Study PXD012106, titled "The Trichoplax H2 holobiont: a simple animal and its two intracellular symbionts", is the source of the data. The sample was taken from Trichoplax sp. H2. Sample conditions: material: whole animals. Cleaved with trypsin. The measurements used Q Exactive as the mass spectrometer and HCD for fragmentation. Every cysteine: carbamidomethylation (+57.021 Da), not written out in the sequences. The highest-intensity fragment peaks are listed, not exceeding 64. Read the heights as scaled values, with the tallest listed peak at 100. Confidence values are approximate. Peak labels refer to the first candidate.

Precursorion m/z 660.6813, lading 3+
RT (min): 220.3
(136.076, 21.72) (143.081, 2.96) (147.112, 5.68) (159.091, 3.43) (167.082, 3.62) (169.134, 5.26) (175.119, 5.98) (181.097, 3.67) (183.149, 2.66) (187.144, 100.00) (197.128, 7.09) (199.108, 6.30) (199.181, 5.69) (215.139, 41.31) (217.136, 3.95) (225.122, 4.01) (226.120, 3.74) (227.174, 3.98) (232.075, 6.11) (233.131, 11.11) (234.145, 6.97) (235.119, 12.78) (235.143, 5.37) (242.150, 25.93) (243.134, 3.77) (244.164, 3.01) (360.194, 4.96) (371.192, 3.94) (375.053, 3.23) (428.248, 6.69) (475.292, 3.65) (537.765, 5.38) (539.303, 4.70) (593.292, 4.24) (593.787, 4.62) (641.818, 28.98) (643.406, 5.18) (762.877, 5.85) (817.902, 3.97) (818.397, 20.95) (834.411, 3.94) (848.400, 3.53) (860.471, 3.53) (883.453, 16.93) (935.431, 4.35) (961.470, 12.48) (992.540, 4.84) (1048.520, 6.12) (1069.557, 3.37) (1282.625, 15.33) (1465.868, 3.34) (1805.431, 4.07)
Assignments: 147.11 -> y1; 234.15 -> y2; 475.29 -> y4; 935.43 -> y8; 1048.52 -> y9; 593.29 -> y10^2+; 1282.63 -> y11; 641.82 -> y11^2+; 762.88 -> y13^2+; 883.45 -> y15^2+; 215.14 -> b2; 817.90 -> y14-H2O^2+; 818.40 -> y14-NH3^2+; 197.13 -> b2-H2O; 187.14 -> a2; 199.18 -> int LL-CO; 225.12 -> int LE-H2O; 227.17 -> int LL; 235.12 -> int PH; 242.15 -> int LQ; 243.13 -> int LE; 371.19 -> int QLE
Hits:
1) TLLQLEPHLEDSELQSK, 99%
Mods: none; Precursor mass error: +0.5 ppm; Share of listed intensity explained: 67%; Bond coverage: 9 of 16; Observed mass: 1979.022 Da